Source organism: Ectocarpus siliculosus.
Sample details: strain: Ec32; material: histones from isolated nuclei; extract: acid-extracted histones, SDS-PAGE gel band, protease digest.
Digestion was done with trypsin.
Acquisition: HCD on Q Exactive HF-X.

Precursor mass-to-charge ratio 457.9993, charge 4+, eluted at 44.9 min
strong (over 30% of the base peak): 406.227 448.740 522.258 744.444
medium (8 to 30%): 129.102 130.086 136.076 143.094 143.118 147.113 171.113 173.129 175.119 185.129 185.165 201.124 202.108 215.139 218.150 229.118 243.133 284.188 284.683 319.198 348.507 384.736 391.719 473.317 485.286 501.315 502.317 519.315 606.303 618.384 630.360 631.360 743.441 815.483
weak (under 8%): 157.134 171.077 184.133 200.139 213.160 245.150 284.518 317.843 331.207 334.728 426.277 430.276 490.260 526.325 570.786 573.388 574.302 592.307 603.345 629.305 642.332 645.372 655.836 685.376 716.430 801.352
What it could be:
- FRDLIHNM[Oxidation]PAVISTAK [confident, 99%]
Theoretical neutral mass: 1827.9665 Da | Protein match: Isochorismatase-like domain-containing protein (Esi_0133_0069, D7FJG0) | Observed mass: 1827.968 Da | Order taken from the database: F1-I5
Peaks accounted for: 522.258 [b8 2+]; 448.740 [b7 2+]; 406.227 [y4]; 606.303 [b10 2+]; 129.102 [y1-H2O]; 519.315 [y5]; 171.113 [internal AV]; 147.113 [y1]; 618.384 [y6]; 143.118 [internal AV-CO]; 218.150 [y2]; 201.124 [y2-NH3]; 130.086 [y1-NH3]; 391.719 [b6 2+]; 384.736 [y8-H2O 2+]; 319.198 [y3]; 185.165 [internal VI-CO]; 229.118 [internal DL]; 348.507 [b8 3+]; 645.372 [b5]; 213.160 [internal VI]; 200.139 [y2-H2O]; 655.836 [b11 2+]; 570.786 [b9 2+]